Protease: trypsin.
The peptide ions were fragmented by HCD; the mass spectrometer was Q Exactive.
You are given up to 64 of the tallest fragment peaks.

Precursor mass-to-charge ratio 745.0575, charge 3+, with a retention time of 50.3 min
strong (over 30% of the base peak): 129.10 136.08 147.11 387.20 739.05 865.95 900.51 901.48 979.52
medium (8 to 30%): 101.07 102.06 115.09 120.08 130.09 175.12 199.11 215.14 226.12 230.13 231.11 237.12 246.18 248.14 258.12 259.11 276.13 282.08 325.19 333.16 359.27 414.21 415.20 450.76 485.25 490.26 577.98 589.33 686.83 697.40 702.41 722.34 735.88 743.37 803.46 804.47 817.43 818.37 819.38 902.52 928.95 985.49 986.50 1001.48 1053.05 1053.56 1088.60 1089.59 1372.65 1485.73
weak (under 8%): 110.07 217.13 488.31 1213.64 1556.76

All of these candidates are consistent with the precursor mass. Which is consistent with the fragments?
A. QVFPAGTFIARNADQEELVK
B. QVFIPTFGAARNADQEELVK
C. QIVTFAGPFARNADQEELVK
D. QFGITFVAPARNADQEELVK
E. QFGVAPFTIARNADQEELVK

Candidate E. Compare the matched b and y ions: 6 for A, 5 for B, 6 for C, 8 for D and 10 for E.

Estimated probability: 0.99
Peak annotations: a1 101.07, E immonium 102.06, F immonium 120.08, y1-H2O 129.10, y1-NH3 130.09, y1 147.11, TI internal 215.14, y2 246.18, a2 248.14, b2-H2O 258.12, b2-NH3 259.11, b2 276.13, GVAP internal 325.19, b3 333.16, y3 359.27, b4-H2O 414.21, b4-NH3 415.20, b5-H2O 485.25, y4 488.31, b14-H2O 2+ 735.88, precursor-H2O 3+ 739.05, y14 2+ 817.43, y15 2+ 865.95, b17-H2O 2+ 928.95, y18 2+ 979.52, b18-H2O 2+ 985.49, y19 2+ 1053.05, y19 2+ isotope 1053.56